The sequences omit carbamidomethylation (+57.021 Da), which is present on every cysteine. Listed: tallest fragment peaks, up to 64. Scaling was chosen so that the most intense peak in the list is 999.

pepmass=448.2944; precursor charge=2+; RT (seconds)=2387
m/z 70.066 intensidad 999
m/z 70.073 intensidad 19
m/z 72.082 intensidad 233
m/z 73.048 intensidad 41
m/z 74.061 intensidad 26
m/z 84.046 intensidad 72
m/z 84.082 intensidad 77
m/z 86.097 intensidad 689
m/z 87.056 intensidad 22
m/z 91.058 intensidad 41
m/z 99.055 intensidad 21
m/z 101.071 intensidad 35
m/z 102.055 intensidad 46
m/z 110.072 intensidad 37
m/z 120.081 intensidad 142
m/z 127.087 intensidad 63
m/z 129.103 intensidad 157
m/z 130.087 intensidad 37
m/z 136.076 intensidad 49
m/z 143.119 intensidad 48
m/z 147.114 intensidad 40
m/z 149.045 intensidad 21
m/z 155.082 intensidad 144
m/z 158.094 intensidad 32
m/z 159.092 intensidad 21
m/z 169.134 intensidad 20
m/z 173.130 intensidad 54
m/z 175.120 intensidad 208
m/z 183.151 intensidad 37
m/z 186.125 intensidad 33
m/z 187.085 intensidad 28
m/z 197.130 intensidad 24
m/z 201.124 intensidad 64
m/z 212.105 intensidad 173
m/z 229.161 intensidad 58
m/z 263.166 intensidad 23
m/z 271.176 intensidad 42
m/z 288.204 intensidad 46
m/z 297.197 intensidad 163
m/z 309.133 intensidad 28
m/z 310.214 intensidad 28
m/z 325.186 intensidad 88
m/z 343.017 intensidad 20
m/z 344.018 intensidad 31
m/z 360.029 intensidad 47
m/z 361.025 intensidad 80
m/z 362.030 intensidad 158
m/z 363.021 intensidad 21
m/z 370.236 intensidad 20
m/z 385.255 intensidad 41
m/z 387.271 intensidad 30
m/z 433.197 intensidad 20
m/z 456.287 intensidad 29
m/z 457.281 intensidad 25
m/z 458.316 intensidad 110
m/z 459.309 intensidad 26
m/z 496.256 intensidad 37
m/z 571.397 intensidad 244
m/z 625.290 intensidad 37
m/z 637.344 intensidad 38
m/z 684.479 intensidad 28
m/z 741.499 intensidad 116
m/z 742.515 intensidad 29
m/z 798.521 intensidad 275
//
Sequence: PGGILAVLR (prob. 99%)
Modified residues: none; Calculated mass: 894.5651 Da; Mass error: +10.2 ppm; From protein: Catechol O-methyltransferase domain-containing protein 1 (COMTD1, Q86VU5); Location: 204-212; Protein's organism: Homo sapiens; Measured neutral mass: 894.574 Da
Annotation:
70.066 immonium P
72.082 immonium V
86.097 immonium L/I
127.087 a2
155.082 b2
158.094 y1-NH3
175.120 y1
212.105 b3
271.176 y2-NH3
288.204 y2
325.186 b4
387.271 y3
458.316 y4
571.397 y5
684.479 y6
741.499 y7
798.521 y8

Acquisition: The sample comes from Homo sapiens. Peptides were generated by digestion with trypsin. The instrument in this experiment was Q Exactive HF; ions were fragmented by HCD.